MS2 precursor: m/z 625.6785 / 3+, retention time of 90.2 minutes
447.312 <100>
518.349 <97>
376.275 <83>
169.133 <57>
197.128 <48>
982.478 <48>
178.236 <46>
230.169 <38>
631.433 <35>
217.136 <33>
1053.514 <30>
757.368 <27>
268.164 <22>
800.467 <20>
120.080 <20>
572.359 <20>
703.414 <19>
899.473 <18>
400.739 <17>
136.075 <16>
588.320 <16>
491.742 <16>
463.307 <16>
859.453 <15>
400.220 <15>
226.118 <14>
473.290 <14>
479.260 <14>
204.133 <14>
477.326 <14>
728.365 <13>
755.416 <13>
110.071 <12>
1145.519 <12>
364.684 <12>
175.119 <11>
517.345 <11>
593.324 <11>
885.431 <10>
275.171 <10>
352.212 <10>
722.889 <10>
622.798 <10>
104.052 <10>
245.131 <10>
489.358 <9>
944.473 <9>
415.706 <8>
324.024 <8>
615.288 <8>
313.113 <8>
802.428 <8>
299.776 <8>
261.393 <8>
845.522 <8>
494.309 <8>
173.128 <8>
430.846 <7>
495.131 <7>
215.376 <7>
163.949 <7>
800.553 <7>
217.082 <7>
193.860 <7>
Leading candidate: MIAQGNLSNTDVLAAK[+229.1629]
Probability correct: 99%
Close rivals: n/a
PTMs: a TMT 6/10/11-plex tag on K16
Molecular formula: C77[13C]4H140N21[15N]O26S
Precursor error: +0.1 ppm
Cleavages seen: 8 of 15
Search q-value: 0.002
Measured neutral mass: 1874.014 Da
Annotation:
447.312 <100> y2+
518.349 <97> y3+
376.275 <83> y1+
169.133 <57> unassigned
197.128 <48> unassigned
982.478 <48> unassigned
178.236 <46> unassigned
230.169 <38> cleaved tag
631.433 <35> y4+
217.136 <33> a2+
1053.514 <30> unassigned
757.368 <27> unassigned
268.164 <22> unassigned
800.467 <20> unassigned
120.080 <20> unassigned
572.359 <20> unassigned
703.414 <19> unassigned
899.473 <18> unassigned
400.739 <17> unassigned
136.075 <16> unassigned
588.320 <16> unassigned
491.742 <16> unassigned
463.307 <16> unassigned
859.453 <15> unassigned
400.220 <15> unassigned
226.118 <14> unassigned
473.290 <14> unassigned
479.260 <14> unassigned
204.133 <14> unassigned
477.326 <14> unassigned
728.365 <13> unassigned
755.416 <13> unassigned
110.071 <12> unassigned
1145.519 <12> b11+
364.684 <12> unassigned
175.119 <11> unassigned
517.345 <11> unassigned
593.324 <11> unassigned
885.431 <10> unassigned
275.171 <10> unassigned
352.212 <10> unassigned
722.889 <10> unassigned
622.798 <10> unassigned
104.052 <10> immonium M
245.131 <10> b2+
489.358 <9> unassigned
944.473 <9> unassigned
415.706 <8> unassigned
324.024 <8> unassigned
615.288 <8> b6+
313.113 <8> unassigned
802.428 <8> unassigned
299.776 <8> unassigned
261.393 <8> unassigned
845.522 <8> y6+
494.309 <8> unassigned
173.128 <8> unassigned
430.846 <7> unassigned
495.131 <7> unassigned
215.376 <7> unassigned
163.949 <7> unassigned
800.553 <7> unassigned
217.082 <7> unassigned
193.860 <7> unassigned

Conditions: The sample was obtained from Felis catus. Sample details: material: kidney cortex. Protein digestion was performed with trypsin. The experiment used Orbitrap Fusion Lumos as its mass spectrometer.